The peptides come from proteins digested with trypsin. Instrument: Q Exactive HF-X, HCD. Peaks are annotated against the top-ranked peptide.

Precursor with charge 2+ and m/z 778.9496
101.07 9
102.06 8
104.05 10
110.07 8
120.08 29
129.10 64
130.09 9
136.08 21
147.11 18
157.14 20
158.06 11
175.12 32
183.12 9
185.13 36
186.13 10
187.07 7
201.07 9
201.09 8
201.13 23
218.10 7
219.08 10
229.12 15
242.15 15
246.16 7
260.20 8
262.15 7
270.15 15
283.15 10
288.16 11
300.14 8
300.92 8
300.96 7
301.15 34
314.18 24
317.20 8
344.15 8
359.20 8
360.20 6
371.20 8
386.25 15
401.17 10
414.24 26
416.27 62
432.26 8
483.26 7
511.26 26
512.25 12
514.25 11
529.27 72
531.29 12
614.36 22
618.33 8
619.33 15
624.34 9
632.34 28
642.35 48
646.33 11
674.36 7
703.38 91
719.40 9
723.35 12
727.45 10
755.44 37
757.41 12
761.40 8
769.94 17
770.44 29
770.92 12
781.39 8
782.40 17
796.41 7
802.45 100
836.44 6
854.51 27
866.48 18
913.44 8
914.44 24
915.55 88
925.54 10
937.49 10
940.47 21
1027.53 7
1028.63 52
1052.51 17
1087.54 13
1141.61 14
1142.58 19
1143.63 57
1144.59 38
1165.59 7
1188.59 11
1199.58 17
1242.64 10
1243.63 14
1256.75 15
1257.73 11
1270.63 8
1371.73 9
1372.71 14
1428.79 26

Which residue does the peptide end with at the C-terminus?
Arginine, written R.

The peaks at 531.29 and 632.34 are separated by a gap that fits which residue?
Between the peaks lies a gap of 101.05, matching threonine (T), for which the residue mass is 101.05.

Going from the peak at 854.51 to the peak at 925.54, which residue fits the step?
The observed gap, 71.03, agrees with the residue mass of alanine (A), 71.04.

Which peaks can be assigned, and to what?
175.12 y1
186.13 b2
201.13 int DL-28
229.12 int DL
242.15 int VAA
246.16 y2
283.15 b3-18
301.15 b3
317.20 y3
344.15 int DLD
386.25 a4
401.17 int GDLD
414.24 b4
416.27 y4
511.26 b5-18
529.27 b5
531.29 y5
614.36 a6
624.34 b6-18
632.34 y6
642.35 b6
703.38 y7
727.45 a7
755.44 b7
769.94 precursor-18^2
770.44 precursor-17^2
802.45 y8
854.51 b8
925.54 b9
1028.63 y10
1256.75 y12
1428.79 y14

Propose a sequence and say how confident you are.
1. KGDLDILVATDVAAR [99%]
Looks chimeric with: SSLAFDTLYAEGQR, 2+, precursor 779.39. Ions: b3 288.16, b4 359.20, y3 360.20, y6 723.35, y7 836.44, y8 937.49, y9 1052.51, y10 1199.58, y11 1270.63